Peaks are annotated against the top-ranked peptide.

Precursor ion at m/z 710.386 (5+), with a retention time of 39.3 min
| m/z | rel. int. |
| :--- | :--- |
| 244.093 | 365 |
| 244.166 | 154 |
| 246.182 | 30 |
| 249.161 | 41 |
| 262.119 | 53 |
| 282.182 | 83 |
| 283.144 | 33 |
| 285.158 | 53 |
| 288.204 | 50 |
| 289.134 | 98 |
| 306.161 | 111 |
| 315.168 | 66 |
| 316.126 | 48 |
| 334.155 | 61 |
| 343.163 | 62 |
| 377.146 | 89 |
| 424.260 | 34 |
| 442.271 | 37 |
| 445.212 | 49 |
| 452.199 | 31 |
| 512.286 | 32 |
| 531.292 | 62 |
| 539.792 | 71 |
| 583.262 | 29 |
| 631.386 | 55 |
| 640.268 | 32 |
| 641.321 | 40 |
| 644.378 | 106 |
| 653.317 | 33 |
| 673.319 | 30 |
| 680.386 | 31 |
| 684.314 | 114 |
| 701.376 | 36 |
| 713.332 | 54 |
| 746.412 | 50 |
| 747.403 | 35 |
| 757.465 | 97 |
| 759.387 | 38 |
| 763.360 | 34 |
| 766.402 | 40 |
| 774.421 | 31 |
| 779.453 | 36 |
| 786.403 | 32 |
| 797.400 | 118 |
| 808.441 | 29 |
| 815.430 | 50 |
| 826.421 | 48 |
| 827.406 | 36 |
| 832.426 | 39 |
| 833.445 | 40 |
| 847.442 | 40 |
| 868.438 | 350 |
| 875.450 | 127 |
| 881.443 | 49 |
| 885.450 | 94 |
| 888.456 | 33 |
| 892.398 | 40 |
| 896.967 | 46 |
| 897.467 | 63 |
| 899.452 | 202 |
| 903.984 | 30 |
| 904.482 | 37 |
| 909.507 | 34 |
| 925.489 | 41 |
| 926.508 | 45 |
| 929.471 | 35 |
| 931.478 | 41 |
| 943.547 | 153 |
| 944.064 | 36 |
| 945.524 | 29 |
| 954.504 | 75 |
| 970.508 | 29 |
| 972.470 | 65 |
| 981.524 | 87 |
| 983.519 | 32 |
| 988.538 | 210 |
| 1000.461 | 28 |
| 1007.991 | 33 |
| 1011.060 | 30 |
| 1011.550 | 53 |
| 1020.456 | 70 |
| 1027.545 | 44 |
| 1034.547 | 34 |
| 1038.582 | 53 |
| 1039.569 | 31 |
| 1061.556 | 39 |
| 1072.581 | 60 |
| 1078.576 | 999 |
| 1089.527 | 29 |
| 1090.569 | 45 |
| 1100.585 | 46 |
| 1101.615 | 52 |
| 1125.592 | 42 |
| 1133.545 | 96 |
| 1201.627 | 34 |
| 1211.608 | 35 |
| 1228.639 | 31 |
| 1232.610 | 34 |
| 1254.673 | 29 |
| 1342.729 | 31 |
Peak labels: 246.182: y2, 512.286: y4, 641.321: y5, 885.450: y7, 972.470: y8, 1100.585: y9, 1228.639: y10, 847.442: y14^2, 903.984: y15^2, 954.504: y16^2, 1011.060: y17^2, 262.119: b2, 377.146: b3, 1211.608: y10-NH3, 904.482: y15^2 M+1
Peptide candidates:
1) FNDLGEGHFKGLVLITLSQHLQKSPFEEHVK, 0.90
Chemical formula: C163H251N43O46
Backbone bonds with an ion: 13 of 30
From protein: Albumin (ALB, Q6WDN9)
Position in protein: 35-65
Taxon: Cavia porcellus
Another precursor seems to contribute: WFYIDFGGLKPSGSEPTPK [z=3] - 244.166: y2, 334.155: b2, 442.271: y4, 899.452: y9, 1027.545: y10, 1254.673: y13

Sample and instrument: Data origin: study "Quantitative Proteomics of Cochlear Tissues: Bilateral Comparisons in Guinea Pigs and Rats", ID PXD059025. Species in the dataset: Rattus norvegicus and Cavia porcellus. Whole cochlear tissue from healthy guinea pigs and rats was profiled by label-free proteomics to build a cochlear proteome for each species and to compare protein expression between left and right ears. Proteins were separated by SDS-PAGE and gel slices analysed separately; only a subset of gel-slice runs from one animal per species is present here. Sample details: run type: fraction series; material: cochlea (whole tissue); health: healthy; extract: SDS-PAGE in-gel trypsin digest; fraction: gel slice 4. Proteolysis: trypsin. Fragment spectra were generated by HCD and measured on Q Exactive.